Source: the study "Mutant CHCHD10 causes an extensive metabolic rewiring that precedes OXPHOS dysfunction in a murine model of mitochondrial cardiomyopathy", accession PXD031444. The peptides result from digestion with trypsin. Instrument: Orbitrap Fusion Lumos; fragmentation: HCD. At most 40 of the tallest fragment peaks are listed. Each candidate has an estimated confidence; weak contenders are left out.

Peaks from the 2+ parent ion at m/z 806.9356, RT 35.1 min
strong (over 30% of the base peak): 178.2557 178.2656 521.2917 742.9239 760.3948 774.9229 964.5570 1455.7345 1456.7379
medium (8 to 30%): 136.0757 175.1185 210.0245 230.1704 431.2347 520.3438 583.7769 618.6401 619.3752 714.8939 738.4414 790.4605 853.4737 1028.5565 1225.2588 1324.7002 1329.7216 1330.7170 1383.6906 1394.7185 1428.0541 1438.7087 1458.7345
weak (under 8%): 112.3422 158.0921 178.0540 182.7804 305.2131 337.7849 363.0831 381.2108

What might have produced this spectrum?
SK(+304.21)FADLSEAANR [very high, 99%]

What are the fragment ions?
175.1185 (y1 +R), 431.2347 (y4 +AAN), 760.3948 (y7 +LSE), 520.3438 (b2 +SK(+304.21)), 738.4414 (b4 +FA), 853.4737 (b5 +D), 1324.7002 (b10), 158.0921 (y1-NH3), 305.2131 (whole tag)

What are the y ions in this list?
y1, y4 and y7.